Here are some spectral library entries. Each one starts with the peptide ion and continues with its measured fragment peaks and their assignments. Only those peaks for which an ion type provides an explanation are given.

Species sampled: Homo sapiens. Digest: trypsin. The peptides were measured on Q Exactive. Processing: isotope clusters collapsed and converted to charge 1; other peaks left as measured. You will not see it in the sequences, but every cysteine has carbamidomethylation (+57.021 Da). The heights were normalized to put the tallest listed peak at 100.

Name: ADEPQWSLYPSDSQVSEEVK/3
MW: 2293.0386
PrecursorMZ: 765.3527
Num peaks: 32
159.077 5 a(2)
159.091 6 imm(W)
185.092 5 int. PS
187.071 6 b(2)
201.124 4 int. SL
216.097 3 int. SQ
226.119 37 int. PQ
227.102 4 int. EP
245.077 3 int. DE
246.180 9 y(2)
282.109 3 int. PSD-18
300.117 12 int. PSD
346.124 4 int. SEE
357.213 4 y(3)-18
387.153 3 int. PSDS
412.196 10 int. PQW
504.266 3 y(4)
515.209 5 int. PSDSQ
591.297 21 y(5)
614.276 4 int. PSDSQV
684.324 3 y(12)(2+)
690.368 21 y(6)
775.370 4 y(14)-18(2+)
796.332 5 b(7)-18
814.339 4 b(7)
818.423 4 y(7)
905.460 5 y(8)
927.427 4 b(8)
1020.485 11 y(9)
1107.519 23 y(10)
1186.570 4 y(11)-18
1204.571 100 y(11)
Probability: 99%